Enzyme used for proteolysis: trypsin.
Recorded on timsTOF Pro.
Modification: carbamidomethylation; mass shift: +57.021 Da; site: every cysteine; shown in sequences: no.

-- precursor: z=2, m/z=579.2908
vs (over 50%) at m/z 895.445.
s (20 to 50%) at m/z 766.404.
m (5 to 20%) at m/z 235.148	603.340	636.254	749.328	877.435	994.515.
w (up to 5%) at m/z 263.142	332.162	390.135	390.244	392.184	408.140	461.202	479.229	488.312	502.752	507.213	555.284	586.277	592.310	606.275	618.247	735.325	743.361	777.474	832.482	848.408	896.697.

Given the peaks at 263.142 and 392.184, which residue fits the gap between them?
The step is 129.042; glutamate (E) has residue mass 129.043 and matches it.

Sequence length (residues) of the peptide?
9 amino acid residues.

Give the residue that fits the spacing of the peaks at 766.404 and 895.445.
Difference 129.041, in line with glutamate (E) (residue mass 129.043).

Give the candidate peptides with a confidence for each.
{"YVEYDVELK": "high, 99%"}

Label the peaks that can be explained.
488.312: y4
603.340: y5
766.404: y6
895.445: y7
994.515: y8
263.142: b2
392.184: b3
877.435: y7-18
235.148: a2
390.135: internal-EYD-18
408.140: internal-EYD
507.213: internal-VEYD

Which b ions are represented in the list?
b2 and b3.